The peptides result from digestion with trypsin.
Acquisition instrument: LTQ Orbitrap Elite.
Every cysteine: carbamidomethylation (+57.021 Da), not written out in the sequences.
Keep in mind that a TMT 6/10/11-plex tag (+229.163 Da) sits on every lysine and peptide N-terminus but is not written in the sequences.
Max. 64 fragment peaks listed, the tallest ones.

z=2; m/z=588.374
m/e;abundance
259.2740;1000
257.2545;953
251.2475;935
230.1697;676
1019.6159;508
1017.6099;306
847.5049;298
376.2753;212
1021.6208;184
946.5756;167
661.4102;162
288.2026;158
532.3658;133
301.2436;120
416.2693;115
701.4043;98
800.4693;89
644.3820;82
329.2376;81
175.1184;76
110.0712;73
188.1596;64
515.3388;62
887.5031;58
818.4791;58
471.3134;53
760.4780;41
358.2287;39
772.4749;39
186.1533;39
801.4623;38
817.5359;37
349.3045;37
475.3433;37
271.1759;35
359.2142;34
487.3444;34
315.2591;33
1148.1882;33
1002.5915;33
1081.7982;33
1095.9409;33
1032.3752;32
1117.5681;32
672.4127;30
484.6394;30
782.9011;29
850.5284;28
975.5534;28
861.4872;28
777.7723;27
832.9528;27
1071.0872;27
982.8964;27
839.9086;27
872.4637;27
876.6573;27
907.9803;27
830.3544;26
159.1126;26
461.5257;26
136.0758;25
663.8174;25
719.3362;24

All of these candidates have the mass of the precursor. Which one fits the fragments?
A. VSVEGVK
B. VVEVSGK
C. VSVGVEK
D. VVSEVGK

Final answer: A, VSVEGVK. Counting the matched b and y ions gives 12 for A, 4 for B, 8 for C and 8 for D.

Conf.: confident
Explained peaks:
- 230.1697: cleaved tag
- 301.2436: a1
- 329.2376: b1
- 376.2753: y1
- 416.2693: b2
- 475.3433: y2
- 487.3444: a3
- 515.3388: b3
- 532.3658: y3
- 644.3820: b4
- 661.4102: y4
- 701.4043: b5
- 760.4780: y5
- 772.4749: a6
- 800.4693: b6
- 847.5049: y6